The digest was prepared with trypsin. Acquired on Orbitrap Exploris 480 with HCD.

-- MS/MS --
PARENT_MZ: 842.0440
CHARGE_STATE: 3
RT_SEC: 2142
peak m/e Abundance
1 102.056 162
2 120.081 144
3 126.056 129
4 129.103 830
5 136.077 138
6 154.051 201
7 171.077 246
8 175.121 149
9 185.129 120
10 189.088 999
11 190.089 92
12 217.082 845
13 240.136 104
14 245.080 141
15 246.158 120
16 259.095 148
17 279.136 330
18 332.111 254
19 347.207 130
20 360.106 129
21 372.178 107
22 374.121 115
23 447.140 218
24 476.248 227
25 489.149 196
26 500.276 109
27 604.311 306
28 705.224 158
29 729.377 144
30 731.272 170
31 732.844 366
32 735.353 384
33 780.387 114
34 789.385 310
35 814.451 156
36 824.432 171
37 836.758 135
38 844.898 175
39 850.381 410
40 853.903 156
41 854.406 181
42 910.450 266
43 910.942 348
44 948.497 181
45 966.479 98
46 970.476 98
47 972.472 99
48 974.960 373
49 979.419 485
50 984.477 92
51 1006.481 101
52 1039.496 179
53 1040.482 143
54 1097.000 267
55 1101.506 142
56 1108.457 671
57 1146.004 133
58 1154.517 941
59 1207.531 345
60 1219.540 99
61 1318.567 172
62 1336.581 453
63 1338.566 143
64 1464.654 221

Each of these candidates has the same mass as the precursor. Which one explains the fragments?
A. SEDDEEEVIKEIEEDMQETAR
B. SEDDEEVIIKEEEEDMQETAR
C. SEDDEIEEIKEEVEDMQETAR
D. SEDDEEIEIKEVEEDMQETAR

D: SEDDEEIEIKEVEEDMQETAR. Matched b and y ions by option: 18 for A, 18 for B, 21 for C and 24 for D.

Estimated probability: 90%
Marked peaks: y1 at 175.121, y2 at 246.158, y3 at 347.207, y4 at 476.248, y5 at 604.311, y6 at 735.353, y7 at 850.381, y8 at 979.419, y9 at 1108.457, y10 at 1207.531, y11 at 1336.581, y12 at 1464.654, y12++ at 732.844, y13++ at 789.385, y14++ at 853.903, y15++ at 910.450, y16++ at 974.960, y17++ at 1039.496, y18++ at 1097.000, y19++ at 1154.517, b2 at 217.082, b3 at 332.111, b4 at 447.140, b6 at 705.224, y11-H2O at 1318.567, y13-H2O++ at 780.387, y14-H2O++ at 844.898, y19-NH3++ at 1146.004, a2 at 189.088, int(ED) at 245.080, int(EE) at 259.095, int(EDD) at 360.106, int(EEI) at 372.178, int(DEE) at 374.121, int(EDDE) at 489.149, int(EIKE) at 500.276, imm(E) at 102.056, y14++ M+1 at 854.406